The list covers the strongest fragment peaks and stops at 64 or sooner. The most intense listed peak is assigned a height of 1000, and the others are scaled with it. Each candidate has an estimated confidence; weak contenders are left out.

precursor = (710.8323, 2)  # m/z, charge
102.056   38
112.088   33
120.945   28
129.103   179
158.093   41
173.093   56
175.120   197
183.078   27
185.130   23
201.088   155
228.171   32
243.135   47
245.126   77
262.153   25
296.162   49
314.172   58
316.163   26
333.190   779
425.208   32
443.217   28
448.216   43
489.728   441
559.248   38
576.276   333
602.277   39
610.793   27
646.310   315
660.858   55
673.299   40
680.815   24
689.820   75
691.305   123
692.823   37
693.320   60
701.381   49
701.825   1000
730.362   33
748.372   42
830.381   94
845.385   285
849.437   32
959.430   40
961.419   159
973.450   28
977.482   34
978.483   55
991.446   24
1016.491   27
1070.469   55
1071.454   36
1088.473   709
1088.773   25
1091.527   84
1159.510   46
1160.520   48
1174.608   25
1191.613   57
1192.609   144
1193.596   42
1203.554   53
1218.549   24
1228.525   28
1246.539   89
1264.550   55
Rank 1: EALEMRDQDASR (confident, 99%)
Mass error: +6.2 ppm
Backbone bonds with an ion: 10 of 11
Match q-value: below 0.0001
Protein match: Enolase (eno, A0A4P6HMR9)
Observed mass: 1419.650 Da
Order not shown by the fragments: M5-R6
Fragment assignments:
102.056   38 a1
112.088   33 imm. R-NH3
120.945   28 none
129.103   179 none
158.093   41 y1-NH3
173.093   56 a2
175.120   197 y1
183.078   27 b2-H2O
185.130   23 internal-AL
201.088   155 b2
228.171   32 none
243.135   47 internal-LE
245.126   77 y2-NH3
262.153   25 y2
296.162   49 b3-H2O
314.172   58 b3
316.163   26 y3-NH3
333.190   779 y3
425.208   32 b4-H2O
443.217   28 b4
448.216   43 y4
489.728   441 y8++
559.248   38 y5-NH3
576.276   333 y5
602.277   39 y10-NH3++
610.793   27 y10++
646.310   315 y11++
660.858   55 none
673.299   40 y6-H2O
680.815   24 none
689.820   75 none
691.305   123 y6
692.823   37 none
693.320   60 none
701.381   49 none
701.825   1000 prec-H2O++
730.362   33 b6
748.372   42 none
830.381   94 y7-NH3
845.385   285 b7
849.437   32 none
959.430   40 none
961.419   159 y8-NH3
973.450   28 b8
977.482   34 none
978.483   55 none
991.446   24 none
1016.491   27 none
1070.469   55 b9-H2O
1071.454   36 b9-NH3
1088.473   709 b9
1088.773   25 none
1091.527   84 none
1159.510   46 b10
1160.520   48 b10 M+1
1174.608   25 none
1191.613   57 none
1192.609   144 none
1193.596   42 none
1203.554   53 y10-NH3
1218.549   24 a11
1228.525   28 b11-H2O
1246.539   89 b11
1264.550   55 none

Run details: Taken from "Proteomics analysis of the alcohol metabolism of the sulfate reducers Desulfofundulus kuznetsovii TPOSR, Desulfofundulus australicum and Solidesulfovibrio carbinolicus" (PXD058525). Experimental condition: material: cells; genotype: wild type; treatment: electron donor: methanol; dose: 20 mM; medium: sulfate basal medium with cobalt and vitamin B12; time: mid-exponential phase. Protease for the digest: trypsin. The fragmentation method was HCD, and the measurements were made on Orbitrap Exploris 480.